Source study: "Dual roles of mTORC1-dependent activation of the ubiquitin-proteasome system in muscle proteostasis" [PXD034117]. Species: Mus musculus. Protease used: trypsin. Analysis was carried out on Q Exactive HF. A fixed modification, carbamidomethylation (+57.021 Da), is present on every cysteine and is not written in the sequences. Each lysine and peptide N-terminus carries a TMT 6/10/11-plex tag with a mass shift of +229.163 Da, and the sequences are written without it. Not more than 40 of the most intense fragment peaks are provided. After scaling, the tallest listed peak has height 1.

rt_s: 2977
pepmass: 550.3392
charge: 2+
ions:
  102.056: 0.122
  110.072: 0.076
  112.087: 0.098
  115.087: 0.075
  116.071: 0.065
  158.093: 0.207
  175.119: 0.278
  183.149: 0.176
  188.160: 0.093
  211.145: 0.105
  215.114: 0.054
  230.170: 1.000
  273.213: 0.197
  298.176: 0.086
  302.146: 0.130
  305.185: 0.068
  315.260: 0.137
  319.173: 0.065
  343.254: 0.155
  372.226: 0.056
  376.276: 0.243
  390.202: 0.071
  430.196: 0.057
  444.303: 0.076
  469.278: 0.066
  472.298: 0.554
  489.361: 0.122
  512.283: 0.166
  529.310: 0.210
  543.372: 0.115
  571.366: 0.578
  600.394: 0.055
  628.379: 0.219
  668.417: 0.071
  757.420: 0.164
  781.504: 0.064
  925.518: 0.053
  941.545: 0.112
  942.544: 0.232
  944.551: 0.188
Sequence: IEVPISGR
Est. probability: 99%
PTMs: only the fixed ones
Molecular formula: C46[13C]4H87N12[15N]O14
Matched intensity: 73%
Bonds covered: 6 of 7
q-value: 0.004
Residues the ladder does not order: S6-G7
Assignments: E immonium 102.06; R-NH3 immonium 112.09; y1-NH3 158.09; y1 175.12; int PI-CO 183.15; int PI 211.15; y2-NH3 215.11; intact tag 230.17; int PIS 298.18; y3-NH3 302.15; a1 315.26; y3 319.17; b1 343.25; a2 444.30; b2 472.30; y5-NH3 512.28; y5 529.31; a3 543.37; b3 571.37; y6 628.38; b4 668.42; y7 757.42; b5 781.50